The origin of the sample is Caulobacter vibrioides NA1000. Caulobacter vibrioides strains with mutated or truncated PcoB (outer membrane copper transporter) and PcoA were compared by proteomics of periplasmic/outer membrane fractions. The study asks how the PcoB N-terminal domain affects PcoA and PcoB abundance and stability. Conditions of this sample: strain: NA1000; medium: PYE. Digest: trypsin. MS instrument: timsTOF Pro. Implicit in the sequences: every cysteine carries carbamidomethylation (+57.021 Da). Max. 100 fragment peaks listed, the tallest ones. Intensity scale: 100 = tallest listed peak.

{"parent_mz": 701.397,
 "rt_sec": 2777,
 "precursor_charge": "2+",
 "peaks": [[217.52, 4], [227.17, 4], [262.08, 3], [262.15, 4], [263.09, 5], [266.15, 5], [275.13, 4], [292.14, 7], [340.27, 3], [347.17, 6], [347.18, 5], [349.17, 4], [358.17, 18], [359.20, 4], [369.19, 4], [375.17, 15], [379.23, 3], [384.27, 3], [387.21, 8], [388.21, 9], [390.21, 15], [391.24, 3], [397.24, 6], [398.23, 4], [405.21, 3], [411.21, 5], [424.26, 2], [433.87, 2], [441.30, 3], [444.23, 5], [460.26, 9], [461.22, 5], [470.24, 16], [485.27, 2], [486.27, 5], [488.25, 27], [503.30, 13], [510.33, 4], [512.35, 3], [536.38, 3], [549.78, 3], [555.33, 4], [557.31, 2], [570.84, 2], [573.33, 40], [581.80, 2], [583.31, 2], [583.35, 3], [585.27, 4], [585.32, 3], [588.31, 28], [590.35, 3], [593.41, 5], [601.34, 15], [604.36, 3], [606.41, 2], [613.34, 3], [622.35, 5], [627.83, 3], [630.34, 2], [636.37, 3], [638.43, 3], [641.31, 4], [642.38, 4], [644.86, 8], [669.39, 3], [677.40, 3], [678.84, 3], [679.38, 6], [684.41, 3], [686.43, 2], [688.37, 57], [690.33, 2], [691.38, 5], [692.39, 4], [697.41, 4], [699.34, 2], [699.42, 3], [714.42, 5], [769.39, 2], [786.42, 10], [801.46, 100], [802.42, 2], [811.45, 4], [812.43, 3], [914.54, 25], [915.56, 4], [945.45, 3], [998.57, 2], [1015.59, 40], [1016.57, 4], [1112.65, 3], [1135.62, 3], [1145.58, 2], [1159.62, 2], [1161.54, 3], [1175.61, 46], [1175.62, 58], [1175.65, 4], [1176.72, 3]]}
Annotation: {"262.15": "y(2)", "390.21": "y(3)", "503.30": "y(4)", "688.37": "y(6)", "801.46": "y(7)", "914.54": "y(8)", "1015.59": "y(9)", "1175.62": "y(10)", "588.31": "y(10)(2+)", "644.86": "y(11)(2+)", "227.17": "b(2)", "387.21": "b(3)", "488.25": "b(4)", "601.34": "b(5)", "714.42": "b(6)", "485.27": "y(4)-H2O", "486.27": "y(4)-NH3", "557.31": "y(5)-NH3", "998.57": "y(9)-NH3", "369.19": "b(3)-H2O", "470.24": "b(4)-H2O", "811.45": "b(7)-NH3", "359.20": "a(3)", "460.26": "a(4)", "686.43": "a(6)", "692.39": "parent-H2O(2+)"}
Leading candidate: ILCTLINALQSR
Posterior probability: 99%
Monoisotopic mass: 1400.7810 Da
Share of listed intensity explained: 55%
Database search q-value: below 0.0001